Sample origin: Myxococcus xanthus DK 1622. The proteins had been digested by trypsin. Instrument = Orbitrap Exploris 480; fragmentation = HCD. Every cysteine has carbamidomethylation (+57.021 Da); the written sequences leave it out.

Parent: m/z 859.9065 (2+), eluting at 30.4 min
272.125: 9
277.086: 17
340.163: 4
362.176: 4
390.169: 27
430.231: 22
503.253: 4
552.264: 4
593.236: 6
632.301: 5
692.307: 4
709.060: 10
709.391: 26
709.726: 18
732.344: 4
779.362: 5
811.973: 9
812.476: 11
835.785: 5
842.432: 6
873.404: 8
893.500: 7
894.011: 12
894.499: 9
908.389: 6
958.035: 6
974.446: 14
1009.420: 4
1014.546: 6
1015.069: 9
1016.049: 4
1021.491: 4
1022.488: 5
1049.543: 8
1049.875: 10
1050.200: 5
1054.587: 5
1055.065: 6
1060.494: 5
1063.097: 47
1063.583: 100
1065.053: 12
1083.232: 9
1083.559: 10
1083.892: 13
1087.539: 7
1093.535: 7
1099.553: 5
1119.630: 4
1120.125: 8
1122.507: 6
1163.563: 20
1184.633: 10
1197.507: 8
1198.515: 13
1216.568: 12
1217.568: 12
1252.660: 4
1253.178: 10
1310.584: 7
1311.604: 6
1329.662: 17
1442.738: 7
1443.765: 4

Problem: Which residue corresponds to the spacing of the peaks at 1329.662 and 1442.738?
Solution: The two peaks differ by 113.076; this matches leucine or isoleucine (L/I), residue mass 113.084.

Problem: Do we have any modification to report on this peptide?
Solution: Yes. To report: oxidation on M1.

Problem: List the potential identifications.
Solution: M(ox)EIIELTGYTFEEK
How sure: 0.90

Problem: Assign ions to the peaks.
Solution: 390.169: b3, 277.086: b2, 1329.662: y11, 974.446: y8, 1217.568: y10 isotope, 1216.568: y10, 873.404: y7, 1442.738: y12, 1087.539: y9, 632.301: b5, 362.176: a3, 503.253: b4, 552.264: y4